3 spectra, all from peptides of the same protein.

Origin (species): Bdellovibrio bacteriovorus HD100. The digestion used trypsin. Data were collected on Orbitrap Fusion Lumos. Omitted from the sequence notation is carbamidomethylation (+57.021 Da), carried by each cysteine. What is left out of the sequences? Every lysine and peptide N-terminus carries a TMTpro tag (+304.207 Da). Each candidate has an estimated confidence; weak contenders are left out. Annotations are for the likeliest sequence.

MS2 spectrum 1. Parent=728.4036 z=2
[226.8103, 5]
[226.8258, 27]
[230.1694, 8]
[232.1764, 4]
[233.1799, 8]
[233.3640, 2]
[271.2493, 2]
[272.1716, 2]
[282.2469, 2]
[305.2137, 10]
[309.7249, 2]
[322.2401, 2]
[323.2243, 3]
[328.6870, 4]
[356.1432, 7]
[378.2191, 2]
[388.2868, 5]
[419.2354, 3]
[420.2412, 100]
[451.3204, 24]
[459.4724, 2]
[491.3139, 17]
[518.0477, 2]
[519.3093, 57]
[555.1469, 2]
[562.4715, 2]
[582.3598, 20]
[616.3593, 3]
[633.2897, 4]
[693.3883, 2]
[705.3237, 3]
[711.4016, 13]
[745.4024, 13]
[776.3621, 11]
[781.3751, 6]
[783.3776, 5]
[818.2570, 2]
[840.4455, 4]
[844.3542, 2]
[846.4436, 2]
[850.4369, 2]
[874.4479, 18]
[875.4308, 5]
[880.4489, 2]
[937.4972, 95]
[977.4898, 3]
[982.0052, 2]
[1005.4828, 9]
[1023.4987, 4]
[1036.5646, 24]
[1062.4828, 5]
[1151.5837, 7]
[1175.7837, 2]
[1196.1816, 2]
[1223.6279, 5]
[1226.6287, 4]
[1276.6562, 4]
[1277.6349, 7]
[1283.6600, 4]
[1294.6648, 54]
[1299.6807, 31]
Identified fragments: {"451.3204": "y1", "582.3598": "y2", "711.4016": "y3", "840.4455": "y4", "937.4972": "y5", "1036.5646": "y6", "420.2412": "b1", "519.3093": "b2", "616.3593": "b3", "745.4024": "b4", "874.4479": "b5", "1005.4828": "b6", "693.3883": "y3-H2O", "491.3139": "a2", "977.4898": "a6", "356.1432": "int PEE", "305.2137": "intact tag"}
Rank 1: DVPEEMK (99%)

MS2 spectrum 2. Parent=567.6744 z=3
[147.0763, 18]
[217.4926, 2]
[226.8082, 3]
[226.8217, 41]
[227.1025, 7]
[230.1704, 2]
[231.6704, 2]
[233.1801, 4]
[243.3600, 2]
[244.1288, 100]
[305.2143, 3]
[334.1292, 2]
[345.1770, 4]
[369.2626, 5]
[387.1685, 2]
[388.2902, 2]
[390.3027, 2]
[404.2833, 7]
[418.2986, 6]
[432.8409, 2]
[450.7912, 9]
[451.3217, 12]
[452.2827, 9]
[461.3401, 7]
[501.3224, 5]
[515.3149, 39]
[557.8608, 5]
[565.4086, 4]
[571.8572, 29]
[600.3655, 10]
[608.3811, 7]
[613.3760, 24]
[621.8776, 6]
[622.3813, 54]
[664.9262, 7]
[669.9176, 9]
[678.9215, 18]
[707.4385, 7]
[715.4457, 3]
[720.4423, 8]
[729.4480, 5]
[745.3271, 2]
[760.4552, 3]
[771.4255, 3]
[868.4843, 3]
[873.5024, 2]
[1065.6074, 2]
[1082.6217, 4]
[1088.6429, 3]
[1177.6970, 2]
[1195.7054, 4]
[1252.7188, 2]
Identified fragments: {"147.0763": "y1", "244.1288": "y2", "345.1770": "y3", "369.2626": "b1²⁺", "450.7912": "b2²⁺", "515.3149": "b3²⁺", "571.8572": "b4²⁺", "622.3813": "b5²⁺", "678.9215": "b6²⁺", "729.4480": "b7²⁺", "227.1025": "y2-NH3", "613.3760": "b5-H2O²⁺", "669.9176": "b6-H2O²⁺", "720.4423": "b7-H2O²⁺", "305.2143": "intact tag"}
Rank 1: KYELTLTPQ (99%)

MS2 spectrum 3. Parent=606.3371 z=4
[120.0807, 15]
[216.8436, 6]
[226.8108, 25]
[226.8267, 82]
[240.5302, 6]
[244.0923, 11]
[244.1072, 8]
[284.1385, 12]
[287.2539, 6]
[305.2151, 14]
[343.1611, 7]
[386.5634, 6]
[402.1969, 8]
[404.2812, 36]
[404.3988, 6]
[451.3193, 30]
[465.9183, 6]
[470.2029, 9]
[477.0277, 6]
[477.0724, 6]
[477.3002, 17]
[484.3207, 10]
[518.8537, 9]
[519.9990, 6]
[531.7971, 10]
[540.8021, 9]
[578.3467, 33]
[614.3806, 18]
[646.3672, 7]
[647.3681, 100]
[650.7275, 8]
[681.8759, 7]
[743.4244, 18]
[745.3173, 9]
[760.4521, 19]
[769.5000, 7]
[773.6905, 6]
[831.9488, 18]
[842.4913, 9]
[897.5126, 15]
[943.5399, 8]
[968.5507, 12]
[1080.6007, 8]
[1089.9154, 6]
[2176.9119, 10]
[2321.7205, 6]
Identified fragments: {"451.3193": "y1", "614.3806": "y2", "743.4244": "y3", "842.4913": "y4", "943.5399": "y5", "1080.6007": "y6", "540.8021": "y6²⁺", "831.9488": "y11²⁺", "404.2812": "b1", "647.3681": "b3", "760.4521": "b4", "531.7971": "y6-H2O²⁺", "244.0923": "int QD", "244.1072": "int WG", "284.1385": "int PW", "470.2029": "int PWGE", "305.2151": "intact tag"}
Rank 1: VQDIPWGELHTVEYK (99%)

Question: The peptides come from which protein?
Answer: Penicillin G acylase (Bd2313, Q6MKS0).

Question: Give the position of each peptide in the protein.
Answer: DVPEEMK (567-573), VQDIPWGELHTVEYK (618-632), KYELTLTPQ (735-743).

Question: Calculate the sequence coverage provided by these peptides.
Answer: covered=31; length=743 residues; coverage=4%